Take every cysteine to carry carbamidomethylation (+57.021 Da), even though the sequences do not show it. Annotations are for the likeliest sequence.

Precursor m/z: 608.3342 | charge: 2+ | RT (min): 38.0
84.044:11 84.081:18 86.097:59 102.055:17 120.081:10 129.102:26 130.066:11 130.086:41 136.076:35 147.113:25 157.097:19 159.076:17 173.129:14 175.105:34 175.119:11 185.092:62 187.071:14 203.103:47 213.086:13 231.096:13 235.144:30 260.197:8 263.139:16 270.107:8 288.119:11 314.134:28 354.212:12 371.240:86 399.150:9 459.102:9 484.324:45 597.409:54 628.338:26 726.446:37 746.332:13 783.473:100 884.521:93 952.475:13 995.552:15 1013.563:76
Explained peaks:
* 175.119 = y1 +R
* 371.240 = y3 +PV
* 484.324 = y4 +I
* 597.409 = y5 +I
* 726.446 = y6 +E
* 783.473 = y7 +G
* 884.521 = y8 +T
* 1013.563 = y9 +E
* 203.103 = b2 +TT
* 354.212 = y3-NH3
* 995.552 = y9-H2O
* 185.092 = b2-H2O
* 314.134 = b3-H2O
* 175.105 = a2
* 159.076 = TG internal
* 187.071 = GE internal
* 213.086 = TE-H2O internal
* 231.096 = TE internal
* 270.107 = ETG-H2O internal
* 288.119 = ETG internal
* 84.044 = imm(E-H2O)
* 86.097 = imm(L/I)
* 102.055 = imm(E)
Sequence: TTETGEIIPVR [confident, 99%]
Modifications: none
Formula: C52H90N14O19
Mass error: +2.6 ppm
Explained intensity: 73%
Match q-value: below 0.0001
Protein match: Autophagy-related protein 28 (SMACR_04930, A0A8S8ZNK4)
Residues: 228-238
Organism: Sordaria macrospora
Observed mass: 1214.654 Da

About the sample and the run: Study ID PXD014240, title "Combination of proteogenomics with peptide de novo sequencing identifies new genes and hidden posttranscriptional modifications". The specimen is from Sordaria macrospora. Experimental condition: strain: R19027 (wild type); genotype: wild type; genome: PRJNA391581; material: mycelium; time: 7 days; medium: BMM liquid medium; method: trypsin digestion, pH 8. Proteolytic enzyme: trypsin.